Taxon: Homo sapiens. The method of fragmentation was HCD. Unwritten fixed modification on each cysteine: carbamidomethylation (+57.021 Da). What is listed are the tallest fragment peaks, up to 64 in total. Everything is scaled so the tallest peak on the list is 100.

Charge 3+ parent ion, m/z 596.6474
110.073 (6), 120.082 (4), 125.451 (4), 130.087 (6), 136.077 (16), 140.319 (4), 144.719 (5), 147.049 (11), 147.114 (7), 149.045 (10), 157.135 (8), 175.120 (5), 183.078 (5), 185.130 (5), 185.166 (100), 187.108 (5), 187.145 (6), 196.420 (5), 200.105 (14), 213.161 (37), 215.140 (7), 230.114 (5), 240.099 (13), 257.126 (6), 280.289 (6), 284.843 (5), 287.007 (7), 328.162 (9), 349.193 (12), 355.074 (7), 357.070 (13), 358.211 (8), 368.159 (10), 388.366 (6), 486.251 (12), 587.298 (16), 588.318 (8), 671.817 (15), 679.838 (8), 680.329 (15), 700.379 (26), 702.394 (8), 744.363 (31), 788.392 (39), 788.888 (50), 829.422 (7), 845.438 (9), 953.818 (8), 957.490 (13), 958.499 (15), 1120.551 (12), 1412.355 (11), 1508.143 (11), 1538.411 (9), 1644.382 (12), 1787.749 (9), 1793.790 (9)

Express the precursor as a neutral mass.
That works out to 1786.920 Da: (m/z − 1.00728) × 3.

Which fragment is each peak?
147.114 y1 +K
349.193 y3 +AM
486.251 y4 +H
587.298 y5 +T
700.379 y6 +L
957.490 y8 +EQ
1120.551 y9 +Y
788.392 y13 2+
213.161 b2 +VL
130.087 y1-NH3
679.838 y11-H2O 2+
680.329 y11-NH3 2+
185.166 a2
157.135 internal LA-CO
185.130 internal LA
187.145 internal LT-CO
200.105 internal AQ
215.140 internal LT
257.126 internal QQ
328.162 internal AQQ
110.073 imm. H
136.077 imm. Y
788.888 y13 2+ iso1
958.499 y8 iso1

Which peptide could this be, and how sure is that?
- VLAQQQYEQLTHAMK	high, 99%

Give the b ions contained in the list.
b2.